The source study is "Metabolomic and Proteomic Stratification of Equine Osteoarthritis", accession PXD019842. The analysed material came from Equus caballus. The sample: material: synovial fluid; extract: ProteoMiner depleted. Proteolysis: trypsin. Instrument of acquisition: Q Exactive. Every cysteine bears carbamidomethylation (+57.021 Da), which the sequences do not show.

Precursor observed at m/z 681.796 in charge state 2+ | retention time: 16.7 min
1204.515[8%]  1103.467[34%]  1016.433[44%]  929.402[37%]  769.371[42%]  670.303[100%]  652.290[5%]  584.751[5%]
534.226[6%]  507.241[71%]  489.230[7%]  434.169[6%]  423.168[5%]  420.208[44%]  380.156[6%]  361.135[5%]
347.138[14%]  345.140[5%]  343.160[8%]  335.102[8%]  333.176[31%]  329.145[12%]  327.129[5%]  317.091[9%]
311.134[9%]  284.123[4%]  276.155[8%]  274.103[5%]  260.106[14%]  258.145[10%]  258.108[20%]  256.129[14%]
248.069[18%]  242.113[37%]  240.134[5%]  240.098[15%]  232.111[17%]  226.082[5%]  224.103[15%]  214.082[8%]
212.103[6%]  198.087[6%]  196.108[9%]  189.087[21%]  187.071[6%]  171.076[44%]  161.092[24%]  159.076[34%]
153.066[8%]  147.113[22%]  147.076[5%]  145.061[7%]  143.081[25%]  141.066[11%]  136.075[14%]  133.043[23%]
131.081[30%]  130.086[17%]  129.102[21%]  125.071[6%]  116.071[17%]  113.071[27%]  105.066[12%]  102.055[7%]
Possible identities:
- ASTSSCVYSSGEK 0.99
Mods: only the fixed ones
Molecular formula: C54H87N15O24S
Calculated mass: 1361.5769 Da
Bond coverage: 11 of 12
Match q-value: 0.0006
From protein: Complement component 4 binding protein alpha (C4BPA, A0A3Q2HVB6)
Taxon: Equus caballus
Measured neutral mass: 1361.577 Da
Residues the ladder does not order: A1-S2
Marked peaks: {"imm(E)": 102.055, "y1-H2O": 129.102, "y1-NH3": 130.086, "a2": 131.081, "imm(C(cam))": 133.043, "imm(Y)": 136.075, "b2-H2O": 141.066, "int(SG)": 145.061, "y1": 147.113, "b2": 159.076, "int(ST-CO)": 161.092, "int(ST-H2O)": 171.076, "int(GE)": 187.071, "int(ST)": 189.087, "int(CV-CO)": 232.111, "b3-H2O": 242.113, "int(SC)": 248.069, "y2-H2O": 258.145, "int(CV)": 260.106, "int(SGE)": 274.103, "y2": 276.155, "int(SSC-H2O)": 317.091, "b4-H2O": 329.145, "y3": 333.176, "int(SSC)": 335.102, "int(SCV)": 347.138, "int(SSGE)": 361.135, "y4": 420.208, "int(CVY)": 423.168, "int(SSCV)": 434.169, "y5-H2O": 489.230, "y5": 507.241, "y6-H2O": 652.290, "y6": 670.303, "y7": 769.371, "y8": 929.402, "y9": 1016.433, "y10": 1103.467, "y11": 1204.515}